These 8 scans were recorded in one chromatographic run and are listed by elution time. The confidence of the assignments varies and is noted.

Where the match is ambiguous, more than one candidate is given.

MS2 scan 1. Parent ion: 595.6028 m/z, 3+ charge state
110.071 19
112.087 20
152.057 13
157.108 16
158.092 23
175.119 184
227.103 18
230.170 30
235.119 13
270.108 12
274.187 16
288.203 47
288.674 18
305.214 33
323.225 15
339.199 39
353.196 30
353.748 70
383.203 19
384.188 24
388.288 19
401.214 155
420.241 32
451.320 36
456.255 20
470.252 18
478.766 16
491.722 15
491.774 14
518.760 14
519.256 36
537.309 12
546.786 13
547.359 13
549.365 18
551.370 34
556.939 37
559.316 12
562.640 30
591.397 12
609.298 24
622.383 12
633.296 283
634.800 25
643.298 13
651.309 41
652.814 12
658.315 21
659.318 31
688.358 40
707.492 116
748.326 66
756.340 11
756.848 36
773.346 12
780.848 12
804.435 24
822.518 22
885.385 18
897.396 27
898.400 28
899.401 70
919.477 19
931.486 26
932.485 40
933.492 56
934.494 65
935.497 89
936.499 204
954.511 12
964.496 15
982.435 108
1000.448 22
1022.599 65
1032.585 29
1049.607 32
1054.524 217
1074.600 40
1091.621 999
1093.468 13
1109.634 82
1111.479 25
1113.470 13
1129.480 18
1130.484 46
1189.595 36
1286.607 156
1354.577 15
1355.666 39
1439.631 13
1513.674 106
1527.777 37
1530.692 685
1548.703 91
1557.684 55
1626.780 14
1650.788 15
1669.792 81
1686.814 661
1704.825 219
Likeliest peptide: (tmtpro)-DREPHDYS(ph)PER
Estimated probability: 99%
Also possible: nothing close
Formula: C66[13C]7H111N20[15N]2O28P
Mass error: +0.8 ppm
Residues the ladder does not order: P4-H5, P9-E10
Ion assignments:
mz,ion
633.296,y5-H3PO4
1054.524,b6
175.119,y1
1286.607,b8-H3PO4
401.214,y3
982.435,y8-H3PO4
748.326,y6-H3PO4
688.358,b3-NH3
756.848,b10-H3PO4(2+)
519.256,b6-NH3(2+)
305.214,intact tag
420.241,b1
353.196,b3(2+)
1111.479,y9-H3PO4
384.188,y3-NH3
609.298,b7(2+)
158.092,y1-NH3
112.087,immonium R-NH3
110.071,immonium H
383.203,y3-H2O
885.385,y7-H3PO4
470.252,b5(2+)
288.674,b2(2+)
157.108,y1-H2O
491.722,y8-H3PO4(2+)
518.760,b6-H2O(2+)
559.316,b2-NH3

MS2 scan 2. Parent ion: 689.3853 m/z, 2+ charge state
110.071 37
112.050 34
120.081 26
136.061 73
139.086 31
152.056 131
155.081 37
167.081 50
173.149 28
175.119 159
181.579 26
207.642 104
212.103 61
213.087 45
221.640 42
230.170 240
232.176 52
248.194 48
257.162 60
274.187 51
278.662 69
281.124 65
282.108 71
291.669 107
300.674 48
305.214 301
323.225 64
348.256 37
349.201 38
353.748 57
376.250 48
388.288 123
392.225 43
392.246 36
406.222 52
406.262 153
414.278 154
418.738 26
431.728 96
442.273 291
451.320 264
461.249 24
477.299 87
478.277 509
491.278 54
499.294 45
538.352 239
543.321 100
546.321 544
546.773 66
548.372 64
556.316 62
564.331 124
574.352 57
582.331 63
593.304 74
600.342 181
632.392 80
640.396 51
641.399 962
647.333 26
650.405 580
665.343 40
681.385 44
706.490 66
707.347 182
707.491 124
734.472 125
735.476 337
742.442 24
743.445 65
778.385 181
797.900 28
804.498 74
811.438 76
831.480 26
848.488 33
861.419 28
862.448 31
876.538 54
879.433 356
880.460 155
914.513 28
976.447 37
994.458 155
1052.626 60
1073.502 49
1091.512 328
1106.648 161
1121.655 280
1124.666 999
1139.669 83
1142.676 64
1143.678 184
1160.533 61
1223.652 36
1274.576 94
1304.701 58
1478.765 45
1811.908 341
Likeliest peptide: (tmtpro)-TAS(ph)PVSK(tmtpro)
Estimated probability: 90%
Also possible: nothing close
Formula: C45[13C]14H103N10[15N]4O20P
Mass error: -0.1 ppm
Residues the ladder does not order: P4-V5
Ion assignments:
mz,ion
546.321,b3-H3PO4
305.214,intact tag
451.320,y1
538.352,y2
406.262,b1
734.472,y4
477.299,b2
640.396,parent-H3PO4(2+)
742.442,b5-H3PO4

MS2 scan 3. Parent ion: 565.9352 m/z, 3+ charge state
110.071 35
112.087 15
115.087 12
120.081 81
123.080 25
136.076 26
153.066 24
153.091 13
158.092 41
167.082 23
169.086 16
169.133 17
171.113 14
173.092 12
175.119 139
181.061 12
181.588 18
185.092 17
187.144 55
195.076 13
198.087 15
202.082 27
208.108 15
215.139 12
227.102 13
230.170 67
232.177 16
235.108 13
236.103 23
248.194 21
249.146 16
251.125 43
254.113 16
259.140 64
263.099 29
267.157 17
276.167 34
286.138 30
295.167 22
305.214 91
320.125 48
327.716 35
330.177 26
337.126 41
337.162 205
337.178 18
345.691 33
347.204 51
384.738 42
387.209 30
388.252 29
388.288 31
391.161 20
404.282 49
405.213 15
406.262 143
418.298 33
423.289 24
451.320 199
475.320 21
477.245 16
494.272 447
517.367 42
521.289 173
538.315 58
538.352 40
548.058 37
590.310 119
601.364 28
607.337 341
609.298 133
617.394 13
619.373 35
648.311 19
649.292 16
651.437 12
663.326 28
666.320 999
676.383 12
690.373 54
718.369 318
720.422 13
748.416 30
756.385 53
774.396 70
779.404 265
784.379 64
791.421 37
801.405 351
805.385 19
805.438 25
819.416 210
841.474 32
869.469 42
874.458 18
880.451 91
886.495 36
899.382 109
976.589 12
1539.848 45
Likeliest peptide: (tmtpro)-TDS(ph)QTIGDFATR
Estimated probability: 99%
Also possible: nothing close
Formula: C62[13C]7H112N17[15N]2O28P
Mass error: +0.0 ppm
Residues the ladder does not order: S3-Q4
Ion assignments:
mz,ion
666.320,y6
494.272,y4
718.369,b4-H3PO4
779.404,y7
819.416,b5-H3PO4
521.289,b2
406.262,b1
175.119,y1
609.298,y5
590.310,b3-H3PO4
899.382,b5-H2O
880.451,y8
305.214,intact tag
120.081,immonium F
259.140,y2-NH3
187.144,internal-TI-CO
347.204,y3
320.125,internal-GDF
158.092,y1-NH3
276.167,y2
286.138,internal-IGD
330.177,y3-NH3
391.161,internal-GDFA
648.311,y6-H2O
477.245,y4-NH3
649.292,y6-NH3
112.087,immonium R-NH3
171.113,internal-IG
215.139,internal-TI
173.092,internal-AT

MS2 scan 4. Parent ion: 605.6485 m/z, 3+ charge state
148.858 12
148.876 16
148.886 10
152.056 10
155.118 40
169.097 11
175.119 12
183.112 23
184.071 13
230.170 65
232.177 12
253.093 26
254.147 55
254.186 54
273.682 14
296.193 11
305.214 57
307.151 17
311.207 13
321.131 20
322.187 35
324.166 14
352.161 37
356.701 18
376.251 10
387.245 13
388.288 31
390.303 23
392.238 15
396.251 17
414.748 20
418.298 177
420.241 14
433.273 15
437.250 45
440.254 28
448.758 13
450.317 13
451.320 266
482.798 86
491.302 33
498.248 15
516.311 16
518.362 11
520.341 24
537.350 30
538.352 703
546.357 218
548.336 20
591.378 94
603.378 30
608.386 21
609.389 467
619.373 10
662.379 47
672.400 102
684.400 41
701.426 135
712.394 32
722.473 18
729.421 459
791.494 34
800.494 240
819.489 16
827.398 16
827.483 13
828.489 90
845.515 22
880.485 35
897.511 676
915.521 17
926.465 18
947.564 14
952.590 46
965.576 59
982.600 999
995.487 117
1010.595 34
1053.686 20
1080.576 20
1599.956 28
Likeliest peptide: (tmtpro)-LQGS(ph)GVS(ph)LASK(tmtpro)
Estimated probability: 99%
Also possible: nothing close
Formula: C60[13C]14H131N15[15N]4O28P2
Mass error: -0.0 ppm
Residues the ladder does not order: S4-G5
Ion assignments:
mz,ion
538.352,y2
609.389,y3
729.421,b5-H3PO4
451.320,y1
546.357,b2
418.298,b1
995.487,b7-H3PO4
672.400,b4-H3PO4
591.378,y3-H2O
828.489,b6-H3PO4
305.214,intact tag
791.494,y5-H3PO4
603.378,b3
520.341,y2-H2O
390.303,a1
722.473,y4
926.465,b6
396.251,y5-H3PO4(2+)
827.398,b5
296.193,y3-H2O(2+)
518.362,a2

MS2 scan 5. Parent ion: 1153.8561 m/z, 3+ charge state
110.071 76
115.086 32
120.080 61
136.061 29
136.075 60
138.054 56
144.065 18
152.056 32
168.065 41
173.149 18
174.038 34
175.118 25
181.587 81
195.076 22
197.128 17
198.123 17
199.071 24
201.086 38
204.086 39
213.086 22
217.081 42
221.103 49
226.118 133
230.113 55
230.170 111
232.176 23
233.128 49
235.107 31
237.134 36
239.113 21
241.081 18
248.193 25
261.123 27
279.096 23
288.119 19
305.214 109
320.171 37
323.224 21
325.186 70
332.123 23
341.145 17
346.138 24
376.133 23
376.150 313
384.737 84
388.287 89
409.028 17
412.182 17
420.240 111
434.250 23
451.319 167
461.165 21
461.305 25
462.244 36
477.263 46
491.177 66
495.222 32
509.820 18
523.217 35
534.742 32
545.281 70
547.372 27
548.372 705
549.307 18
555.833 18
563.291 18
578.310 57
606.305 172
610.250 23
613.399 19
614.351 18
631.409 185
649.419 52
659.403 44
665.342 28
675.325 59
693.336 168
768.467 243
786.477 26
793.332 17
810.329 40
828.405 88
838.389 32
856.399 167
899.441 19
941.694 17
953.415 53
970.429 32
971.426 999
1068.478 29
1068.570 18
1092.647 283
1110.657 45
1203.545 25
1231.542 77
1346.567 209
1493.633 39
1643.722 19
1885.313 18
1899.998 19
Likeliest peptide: (tmtpro)-DGESYDPYDFSEAET(ph)QMPQVHTPK(tmtpro)
Estimated probability: 55%
Also possible: (tmtpro)-DGESYDPYDFS(ph)EAETQMPQVHTPK(tmtpro) - 40%
Ion assignments for the leading candidate:
mz,ion
971.426,b6
548.372,y2
376.150,internal-YDP
1092.647,y7-H2O
768.467,y4-H2O
1346.567,b9
631.409,y3-H2O
606.305,b3
693.336,b4
856.399,b5
451.319,y1
226.118,internal-PQ
420.240,b1
305.214,intact tag
828.405,a5
384.737,y4-H2O(2+)
1231.542,b8
110.071,immonium H
325.186,internal-PQV
491.177,internal-DPYD
120.080,immonium F
136.075,immonium Y
675.325,b4-H2O
578.310,a3
953.415,b6-H2O
649.419,y3
221.103,internal-HT-H2O
233.128,internal-PY-CO
477.263,b2
1110.657,y7
217.081,internal-ES
1493.633,b10
201.086,internal-EA
237.134,internal-VH
462.244,internal-PQVH
523.217,internal-PYDF
838.389,b5-H2O
235.107,internal-FS
1068.478,b7
665.342,a4
261.123,internal-PY
786.477,y4
1203.545,a8
199.071,internal-ES-H2O
279.096,internal-YD
610.250,internal-PYDFS
213.086,internal-DP
239.113,internal-HT
288.119,internal-SEA
563.291,internal-PQVHT
555.833,y7(2+)
198.123,internal-PQ-CO

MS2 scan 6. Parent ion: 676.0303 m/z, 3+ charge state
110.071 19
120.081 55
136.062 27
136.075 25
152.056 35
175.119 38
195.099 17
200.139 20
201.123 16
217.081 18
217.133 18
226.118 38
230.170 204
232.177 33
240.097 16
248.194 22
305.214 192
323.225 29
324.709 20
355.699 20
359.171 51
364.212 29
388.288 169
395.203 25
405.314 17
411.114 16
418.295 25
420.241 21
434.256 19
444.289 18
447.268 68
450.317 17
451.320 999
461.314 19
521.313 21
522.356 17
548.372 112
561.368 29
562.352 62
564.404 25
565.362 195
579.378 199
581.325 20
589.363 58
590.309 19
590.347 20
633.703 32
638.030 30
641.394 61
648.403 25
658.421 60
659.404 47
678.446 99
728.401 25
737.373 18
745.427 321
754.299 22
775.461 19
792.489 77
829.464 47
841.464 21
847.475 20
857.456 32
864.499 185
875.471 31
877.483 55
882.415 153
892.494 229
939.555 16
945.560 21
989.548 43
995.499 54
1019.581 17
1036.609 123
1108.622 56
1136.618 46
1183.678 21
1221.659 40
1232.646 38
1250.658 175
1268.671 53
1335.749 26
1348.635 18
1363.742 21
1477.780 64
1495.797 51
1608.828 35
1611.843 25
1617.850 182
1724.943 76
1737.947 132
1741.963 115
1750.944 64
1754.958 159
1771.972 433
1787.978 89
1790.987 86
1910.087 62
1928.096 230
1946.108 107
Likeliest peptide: (tmtpro)-RQSS(ph)FPFNLNK(tmtpro)
Estimated probability: 70%
Also possible: (tmtpro)-RQS(ph)SFPFNLNK(tmtpro) - 30%
Ion assignments for the leading candidate:
mz,ion
451.320,y1
745.427,b4-H3PO4
892.494,b5-H3PO4
565.362,y2
305.214,intact tag
1250.658,b8-H3PO4
1036.609,y6
678.446,y3
792.489,y4
1477.780,b10-H3PO4
120.081,immonium F
359.171,internal-PFN
1136.618,b7-H3PO4
989.548,b6-H3PO4
1183.678,y7
1363.742,b9-H3PO4
461.314,b1
775.461,y4-NH3
1348.635,b8
1019.581,y6-NH3
939.555,y5

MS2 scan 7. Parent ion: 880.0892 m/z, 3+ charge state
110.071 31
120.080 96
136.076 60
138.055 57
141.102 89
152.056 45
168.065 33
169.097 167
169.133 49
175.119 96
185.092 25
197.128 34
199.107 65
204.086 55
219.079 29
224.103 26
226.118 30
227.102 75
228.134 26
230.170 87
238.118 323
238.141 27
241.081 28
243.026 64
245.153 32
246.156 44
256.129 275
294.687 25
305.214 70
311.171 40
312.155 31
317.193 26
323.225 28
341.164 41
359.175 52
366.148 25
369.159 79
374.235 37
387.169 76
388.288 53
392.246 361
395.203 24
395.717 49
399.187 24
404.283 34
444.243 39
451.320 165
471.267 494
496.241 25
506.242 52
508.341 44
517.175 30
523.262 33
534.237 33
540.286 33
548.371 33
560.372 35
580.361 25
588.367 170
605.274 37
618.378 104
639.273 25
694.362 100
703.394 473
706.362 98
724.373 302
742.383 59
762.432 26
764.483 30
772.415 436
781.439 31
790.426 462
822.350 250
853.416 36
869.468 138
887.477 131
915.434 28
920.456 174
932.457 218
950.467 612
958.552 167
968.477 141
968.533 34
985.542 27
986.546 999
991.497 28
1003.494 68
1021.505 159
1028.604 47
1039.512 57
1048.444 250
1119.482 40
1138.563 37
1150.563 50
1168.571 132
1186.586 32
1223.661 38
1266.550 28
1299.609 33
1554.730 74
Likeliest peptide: (tmtpro)-SPVDSPVPASMFAPEPSS(ph)PGAAR
Estimated probability: 95%
Also possible: nothing close
Formula: C106[13C]7H178N27[15N]2O39PS
Mass error: -0.5 ppm
Residues the ladder does not order: P2-V3, P8-M11, P14-E15, P16-S18, P19-G20
Ion assignments:
mz,ion
986.546,b7
950.467,y10-H3PO4
471.267,y5
703.394,b4
790.426,b5
772.415,b5-H2O
392.246,b1
238.118,internal-PAS-H2O
724.373,y8-H3PO4
256.129,internal-PAS
1048.444,y10
822.350,y8
588.367,b3
958.552,a7
169.097,internal-PA
1021.505,y11-H3PO4
869.468,b6-H2O
1168.571,y12-H3PO4
887.477,b6
120.080,immonium F
175.119,y1
141.102,internal-PA-CO
387.169,internal-PASM
227.102,internal-PE
1554.730,y16-H3PO4
305.214,intact tag
199.107,internal-PE-CO
169.133,internal-PV-CO
246.156,y2
1119.482,y11
1223.661,b10-H2O
605.274,internal-PASMFA
853.416,y9-H3PO4
560.372,a3
197.128,internal-PV
968.533,b7-H2O
534.237,internal-PASMF
540.286,y6-H3PO4
1299.609,y13-H3PO4
312.155,internal-PVD
226.118,internal-PGA
219.079,internal-SM
1266.550,y12
762.432,a5
317.193,y3
366.148,internal-SMF
185.092,internal-SP
496.241,internal-PVDSP
399.187,internal-PVDS

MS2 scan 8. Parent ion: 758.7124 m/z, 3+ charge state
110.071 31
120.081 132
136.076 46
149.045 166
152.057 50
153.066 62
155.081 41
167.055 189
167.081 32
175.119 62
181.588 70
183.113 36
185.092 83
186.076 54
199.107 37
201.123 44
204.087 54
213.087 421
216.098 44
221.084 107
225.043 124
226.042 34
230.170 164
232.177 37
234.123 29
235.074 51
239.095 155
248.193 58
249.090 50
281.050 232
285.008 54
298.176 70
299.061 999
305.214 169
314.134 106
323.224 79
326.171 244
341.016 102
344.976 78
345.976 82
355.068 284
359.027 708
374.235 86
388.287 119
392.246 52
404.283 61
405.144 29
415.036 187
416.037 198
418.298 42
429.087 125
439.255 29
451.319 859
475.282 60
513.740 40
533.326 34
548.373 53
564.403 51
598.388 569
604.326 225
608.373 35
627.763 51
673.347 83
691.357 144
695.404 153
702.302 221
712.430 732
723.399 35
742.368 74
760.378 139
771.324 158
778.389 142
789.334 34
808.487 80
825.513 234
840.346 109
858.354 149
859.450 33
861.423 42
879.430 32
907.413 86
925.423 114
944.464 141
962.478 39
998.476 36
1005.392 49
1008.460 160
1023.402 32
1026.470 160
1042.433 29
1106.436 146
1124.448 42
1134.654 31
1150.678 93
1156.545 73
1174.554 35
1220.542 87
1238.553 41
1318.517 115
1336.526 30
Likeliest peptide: (tmtpro)-ST(ph)ESSM(ox)TPDLLNFK(tmtpro)
Estimated probability: 85%
Also possible: (tmtpro)-S(ph)TESSM(ox)TPDLLNFK(tmtpro) - 10%
Formula: C83[13C]14H159N18[15N]4O35PS
Mass error: +0.3 ppm
Residues the ladder does not order: T2-E3, S5-M6, P8-D9
Ion assignments for the leading candidate:
mz,ion
451.319,y1
712.430,y3
598.388,y2
326.171,internal-PDL
825.513,y4
604.326,b3-H3PO4
702.302,b3
305.214,intact tag
1026.470,b7-H3PO4
771.324,b4-H2O
695.404,y3-NH3
858.354,b5-H2O
1106.436,b7-H2O
691.357,b4-H3PO4
778.389,b5-H3PO4
120.081,immonium F
1318.517,b9-H2O
925.423,b6-H3PO4
314.134,internal-TPD
1150.678,y7
808.487,y4-NH3
475.282,b2-H3PO4
392.246,b1
1005.392,b6-H2O
1124.448,b7
1238.553,b9-H3PO4
789.334,b4
1023.402,b6
1336.526,b9
439.255,internal-PDLL

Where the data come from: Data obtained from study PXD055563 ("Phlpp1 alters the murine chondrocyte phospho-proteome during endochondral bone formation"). Biological source: Mus musculus. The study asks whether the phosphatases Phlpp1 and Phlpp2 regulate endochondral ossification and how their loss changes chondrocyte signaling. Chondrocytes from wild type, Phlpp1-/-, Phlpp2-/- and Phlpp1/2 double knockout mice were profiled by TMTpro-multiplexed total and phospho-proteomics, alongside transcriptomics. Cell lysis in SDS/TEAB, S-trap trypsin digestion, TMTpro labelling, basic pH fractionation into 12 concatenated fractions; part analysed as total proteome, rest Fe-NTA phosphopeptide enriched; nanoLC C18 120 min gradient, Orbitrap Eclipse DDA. Recorded for this sample: material: chondrocytes; extract: phosphopeptide enriched (Fe-NTA); fraction: 10. The protease here was trypsin.